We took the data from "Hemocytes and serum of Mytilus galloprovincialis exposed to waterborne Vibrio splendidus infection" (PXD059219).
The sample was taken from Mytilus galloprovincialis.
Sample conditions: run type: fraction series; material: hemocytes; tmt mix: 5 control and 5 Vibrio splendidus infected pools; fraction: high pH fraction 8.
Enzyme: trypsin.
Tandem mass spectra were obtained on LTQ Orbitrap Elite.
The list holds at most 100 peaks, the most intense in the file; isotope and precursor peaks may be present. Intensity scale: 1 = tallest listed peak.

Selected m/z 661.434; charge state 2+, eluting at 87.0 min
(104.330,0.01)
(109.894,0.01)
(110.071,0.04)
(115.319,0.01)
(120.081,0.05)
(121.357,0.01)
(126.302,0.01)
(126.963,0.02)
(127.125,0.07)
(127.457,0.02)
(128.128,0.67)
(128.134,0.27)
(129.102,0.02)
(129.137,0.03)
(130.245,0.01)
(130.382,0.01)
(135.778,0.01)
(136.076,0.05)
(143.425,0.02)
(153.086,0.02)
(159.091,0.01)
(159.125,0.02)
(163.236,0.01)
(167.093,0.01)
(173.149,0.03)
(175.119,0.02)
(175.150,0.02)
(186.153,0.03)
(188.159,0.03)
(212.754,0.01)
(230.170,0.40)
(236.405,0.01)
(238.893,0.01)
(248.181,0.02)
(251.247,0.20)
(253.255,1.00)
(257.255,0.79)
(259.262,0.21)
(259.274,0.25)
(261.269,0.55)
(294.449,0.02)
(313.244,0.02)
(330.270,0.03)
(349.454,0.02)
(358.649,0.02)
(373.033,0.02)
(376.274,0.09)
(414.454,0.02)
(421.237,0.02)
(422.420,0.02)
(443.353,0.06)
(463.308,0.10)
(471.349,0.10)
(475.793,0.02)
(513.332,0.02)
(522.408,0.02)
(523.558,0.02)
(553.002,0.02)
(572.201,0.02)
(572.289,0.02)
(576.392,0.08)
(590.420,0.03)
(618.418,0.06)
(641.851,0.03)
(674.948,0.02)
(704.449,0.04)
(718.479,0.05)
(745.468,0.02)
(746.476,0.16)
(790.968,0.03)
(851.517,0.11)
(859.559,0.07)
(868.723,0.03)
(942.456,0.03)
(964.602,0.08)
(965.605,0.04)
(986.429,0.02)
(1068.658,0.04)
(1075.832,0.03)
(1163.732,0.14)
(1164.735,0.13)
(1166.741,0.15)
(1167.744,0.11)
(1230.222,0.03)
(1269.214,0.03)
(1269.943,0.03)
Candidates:
1. K[TMT6plex]LFQISK[TMT6plex] | 85%
Modifications: a TMT 6/10/11-plex tag on K1 and a TMT 6/10/11-plex tag on K7
Formula: C57[13C]8H110N12[15N]2O14
Calculated monoisotopic mass: 1320.8535 Da
Explained intensity: 36%
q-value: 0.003
Source protein: Uncharacterized protein (MGAL_10B014376, A0A8B6HNV5)
Taxon: Mytilus galloprovincialis
Neutral mass: 1320.853 Da
Order not fixed by the main ion series: none
Interpreted peaks: 128.128 = reporter ion; 230.170 = whole tag; 128.134 = reporter ion; 746.476 = b4; 851.517 = y5; 463.308 = y2; 471.349 = b2; 376.274 = y1; 576.392 = y3; 964.602 = y6; 127.125 = reporter ion; 859.559 = b5; 618.418 = b3; 443.353 = a2; 718.479 = a4; 120.081 = Imm-F; 704.449 = y4; 965.605 = y6 13C; 129.137 = reporter ion; 330.270 = a1; 590.420 = a3